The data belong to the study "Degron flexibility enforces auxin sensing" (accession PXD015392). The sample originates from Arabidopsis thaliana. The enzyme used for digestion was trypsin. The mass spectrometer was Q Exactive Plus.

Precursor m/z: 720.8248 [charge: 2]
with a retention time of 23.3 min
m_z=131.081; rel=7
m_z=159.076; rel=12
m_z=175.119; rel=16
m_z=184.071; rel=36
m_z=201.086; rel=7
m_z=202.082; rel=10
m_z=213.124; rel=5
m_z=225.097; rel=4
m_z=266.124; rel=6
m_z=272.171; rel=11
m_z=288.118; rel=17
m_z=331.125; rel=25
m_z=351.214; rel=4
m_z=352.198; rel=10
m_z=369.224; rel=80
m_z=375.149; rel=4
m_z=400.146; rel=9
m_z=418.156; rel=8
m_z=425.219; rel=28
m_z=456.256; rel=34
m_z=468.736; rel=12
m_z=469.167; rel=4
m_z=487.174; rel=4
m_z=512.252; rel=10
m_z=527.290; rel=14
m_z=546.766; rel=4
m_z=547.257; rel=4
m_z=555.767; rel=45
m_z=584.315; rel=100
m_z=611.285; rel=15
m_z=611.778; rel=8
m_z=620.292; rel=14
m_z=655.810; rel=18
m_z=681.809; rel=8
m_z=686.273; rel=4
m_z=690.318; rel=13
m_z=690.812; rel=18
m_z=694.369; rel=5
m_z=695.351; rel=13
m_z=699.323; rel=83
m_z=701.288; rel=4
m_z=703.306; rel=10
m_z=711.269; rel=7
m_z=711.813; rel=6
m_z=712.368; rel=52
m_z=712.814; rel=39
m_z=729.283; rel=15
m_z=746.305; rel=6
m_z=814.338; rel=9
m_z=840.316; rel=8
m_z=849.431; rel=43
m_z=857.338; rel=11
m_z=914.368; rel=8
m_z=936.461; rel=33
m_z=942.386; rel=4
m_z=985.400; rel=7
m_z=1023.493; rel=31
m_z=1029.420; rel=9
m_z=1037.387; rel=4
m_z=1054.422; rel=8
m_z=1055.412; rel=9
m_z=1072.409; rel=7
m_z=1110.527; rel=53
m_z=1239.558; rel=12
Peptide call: [+43.0058]-SAESSSHQGASPPR [0.90]
Chemical formula: C56H89N21O24
Precursor mass error: -2.7 ppm
Backbone bonds with an ion: 13 of 13
What each peak is:
131.081 → int. AS-28
159.076 → int. AS
175.119 → y1
184.071 → b2-18
201.086 → int. AE
202.082 → b2
225.097 → int. SH
266.124 → int. HQ
272.171 → y2
288.118 → int. AES
331.125 → b3
351.214 → y3-18
352.198 → y3-17
369.224 → y3
375.149 → int. AESS
400.146 → b4-18
418.156 → b4
425.219 → y8^2
456.256 → y4
468.736 → y9^2
487.174 → b5-18
512.252 → y10^2
527.290 → y5
546.766 → y11-18^2
547.257 → y11-17^2
555.767 → y11^2
584.315 → y6
611.285 → y12-18^2
611.778 → y12-17^2
620.292 → y12^2
655.810 → y13^2
694.369 → y7-18
695.351 → y7-17
701.288 → a7
711.269 → b7-18
711.813 → precursor-18^2
712.368 → y7
729.283 → b7
840.316 → b8-17
849.431 → y8
857.338 → b8
914.368 → b9
936.461 → y9
985.400 → b10
1023.493 → y10
1054.422 → b11-18
1055.412 → b11-17
1110.527 → y11
1239.558 → y12